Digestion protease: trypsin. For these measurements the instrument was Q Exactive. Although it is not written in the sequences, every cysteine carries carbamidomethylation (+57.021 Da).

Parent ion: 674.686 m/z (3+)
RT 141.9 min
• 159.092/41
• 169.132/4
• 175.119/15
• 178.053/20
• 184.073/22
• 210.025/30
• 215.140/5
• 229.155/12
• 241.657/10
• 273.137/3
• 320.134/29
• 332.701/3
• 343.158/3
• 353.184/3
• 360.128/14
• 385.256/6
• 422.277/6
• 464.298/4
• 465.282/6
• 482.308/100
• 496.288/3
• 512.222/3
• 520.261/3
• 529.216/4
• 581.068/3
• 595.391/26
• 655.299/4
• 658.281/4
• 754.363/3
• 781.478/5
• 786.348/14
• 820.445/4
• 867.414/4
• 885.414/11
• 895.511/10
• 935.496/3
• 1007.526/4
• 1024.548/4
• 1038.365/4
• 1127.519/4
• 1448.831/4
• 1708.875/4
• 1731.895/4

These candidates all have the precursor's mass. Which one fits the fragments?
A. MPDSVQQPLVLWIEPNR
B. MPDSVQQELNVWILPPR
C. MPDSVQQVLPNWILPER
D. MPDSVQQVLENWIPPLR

MPDSVQQVLENWIPPLR, option D. Matching b and y ions: 3 for A, 7 for B, 5 for C and 12 for D.

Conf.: secure, 99%
Ion assignments: 175.119 y1 | 385.256 y3 | 482.308 y4 | 241.657 y4^2 | 595.391 y5 | 781.478 y6 | 895.511 y7 | 1024.548 y8 | 658.281 b6 | 786.348 b7 | 885.414 b8 | 1127.519 b10 | 464.298 y4-H2O | 465.282 y4-NH3 | 1007.526 y8-NH3 | 512.222 b5-H2O | 867.414 b8-H2O | 655.299 internal PDSVQQ | 159.092 Imm-W